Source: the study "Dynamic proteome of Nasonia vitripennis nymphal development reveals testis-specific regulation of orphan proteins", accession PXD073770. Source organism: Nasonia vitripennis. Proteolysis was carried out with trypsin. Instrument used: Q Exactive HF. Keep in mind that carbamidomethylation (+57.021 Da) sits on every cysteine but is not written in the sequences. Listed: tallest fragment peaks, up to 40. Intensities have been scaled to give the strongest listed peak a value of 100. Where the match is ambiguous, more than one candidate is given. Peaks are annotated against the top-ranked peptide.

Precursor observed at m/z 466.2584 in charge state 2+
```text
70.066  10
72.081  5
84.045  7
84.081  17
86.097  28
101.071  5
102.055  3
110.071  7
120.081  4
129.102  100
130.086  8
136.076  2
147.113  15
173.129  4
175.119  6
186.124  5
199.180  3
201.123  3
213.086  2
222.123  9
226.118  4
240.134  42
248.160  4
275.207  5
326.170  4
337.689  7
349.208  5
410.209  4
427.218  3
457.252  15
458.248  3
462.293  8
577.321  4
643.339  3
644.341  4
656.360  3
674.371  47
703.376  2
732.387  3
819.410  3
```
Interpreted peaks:
147.113 → y1+ +K
248.160 → y2+ +T
349.208 → y3+ +T
462.293 → y4+ +L
577.321 → y5+ +D
674.371 → y6+ +P
337.689 → y6++
129.102 → y1-H2O+
130.086 → y1-NH3+
656.360 → y6-H2O+
240.134 → b2-H2O+
102.055 → a1+
457.252 → prec-H2O++
213.086 → internal-PD
326.170 → internal-PDL
427.218 → internal-PDLT
70.066 → immonium P
84.045 → immonium E-H2O
84.081 → immonium K-NH3
86.097 → immonium L/I
Potential peptides:
1. EKPDLTTK | 99%
Molecular formula: C40H70N10O15 | Calculated monoisotopic mass: 930.5022 Da | Precursor error: +0.0 ppm | Share of listed intensity explained: 80% | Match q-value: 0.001 | Measured neutral mass: 930.502 Da